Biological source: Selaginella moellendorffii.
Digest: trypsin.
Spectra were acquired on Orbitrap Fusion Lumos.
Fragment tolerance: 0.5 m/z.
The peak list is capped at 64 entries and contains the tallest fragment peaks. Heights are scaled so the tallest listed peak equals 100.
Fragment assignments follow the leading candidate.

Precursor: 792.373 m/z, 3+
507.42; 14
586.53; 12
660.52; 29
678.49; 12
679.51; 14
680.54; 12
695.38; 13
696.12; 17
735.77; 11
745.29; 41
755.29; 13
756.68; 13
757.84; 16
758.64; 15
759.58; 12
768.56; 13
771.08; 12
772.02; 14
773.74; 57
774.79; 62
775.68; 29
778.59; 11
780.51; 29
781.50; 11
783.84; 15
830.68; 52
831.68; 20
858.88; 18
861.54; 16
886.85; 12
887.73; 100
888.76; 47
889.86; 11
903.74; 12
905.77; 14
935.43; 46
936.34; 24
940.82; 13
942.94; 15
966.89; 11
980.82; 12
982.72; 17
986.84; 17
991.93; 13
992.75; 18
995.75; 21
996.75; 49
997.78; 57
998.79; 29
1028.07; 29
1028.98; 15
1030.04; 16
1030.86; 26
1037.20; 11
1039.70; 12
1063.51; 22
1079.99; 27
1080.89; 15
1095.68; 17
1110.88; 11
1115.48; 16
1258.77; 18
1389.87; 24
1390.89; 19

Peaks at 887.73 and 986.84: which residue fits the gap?
With a residue mass of 99.07, valine (V) matches the gap of 99.11.

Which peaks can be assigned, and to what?
660.52 (y6), 830.68 (y8), 887.73 (y9), 986.84 (y10), 886.85 (y16++), 935.43 (y17++), 991.93 (y18++), 507.42 (b4), 861.54 (b7), 1095.68 (b9), 1258.77 (b10), 1389.87 (b11), 745.29 (b12++), 858.88 (b15++), 980.82 (b17++), 1115.48 (b20++), 773.74 (y7 or b13++), 831.68 (y8 isotope), 888.76 (y9 isotope), 1390.89 (b11 isotope)

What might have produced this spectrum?
YDDLPEQSFYMVGGIDEVVAK (confidence 99%)

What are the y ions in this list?
y6, y8, y9, y10, y16, y17 and y18.

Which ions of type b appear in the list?
b4, b7, b9, b10, b11, b12, b15, b17 and b20.

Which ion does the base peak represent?
The peak at m/z 887.73 is assigned to y9, which represents the last 9 residues (GGIDEVVAK), charge 1+.

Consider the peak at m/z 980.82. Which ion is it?
The peak at m/z 980.82 is assigned to b17++, which represents the first 17 residues (YDDLPEQSFYMVGGIDE), charge 2+.